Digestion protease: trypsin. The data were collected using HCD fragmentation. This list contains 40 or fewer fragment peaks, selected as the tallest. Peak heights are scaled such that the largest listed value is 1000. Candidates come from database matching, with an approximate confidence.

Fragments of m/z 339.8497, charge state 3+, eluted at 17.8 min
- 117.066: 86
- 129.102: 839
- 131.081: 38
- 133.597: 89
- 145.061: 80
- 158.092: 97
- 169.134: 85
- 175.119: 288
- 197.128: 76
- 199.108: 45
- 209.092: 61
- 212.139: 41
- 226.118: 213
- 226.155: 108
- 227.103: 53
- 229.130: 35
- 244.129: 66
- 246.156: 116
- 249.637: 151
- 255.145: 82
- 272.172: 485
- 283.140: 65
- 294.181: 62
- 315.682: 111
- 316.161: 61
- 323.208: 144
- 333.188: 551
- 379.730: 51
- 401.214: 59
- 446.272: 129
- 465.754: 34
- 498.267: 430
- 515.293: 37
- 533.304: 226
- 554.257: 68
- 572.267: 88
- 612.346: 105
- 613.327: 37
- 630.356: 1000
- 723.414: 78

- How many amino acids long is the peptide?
  Its length is 10 residues.

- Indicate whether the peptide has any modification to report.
  No, nothing to report.

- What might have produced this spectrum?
  SGDKPSLSAR
Confidence in the match: 0.99
Close rivals: none in contention

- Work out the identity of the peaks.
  {"y1": 175.119, "y2": 246.156, "y3": 333.188, "y4": 446.272, "y5": 533.304, "y6": 630.356, "y6²⁺": 315.682, "y7²⁺": 379.730, "y9²⁺": 465.754, "b2": 145.061, "b6": 572.267, "y1-NH3": 158.092, "y2-NH3": 229.130, "y3-NH3": 316.161, "y5-H2O": 515.293, "y6-H2O": 612.346, "y6-NH3": 613.327, "b6-H2O": 554.257, "a2": 117.066, "internal KP": 226.155, "internal DK": 244.129}

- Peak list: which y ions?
  y1, y2, y3, y4, y5, y6, y7 and y9.

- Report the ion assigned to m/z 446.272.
  m/z 446.272 is y4: the last 4 residues (LSAR), charge 1+.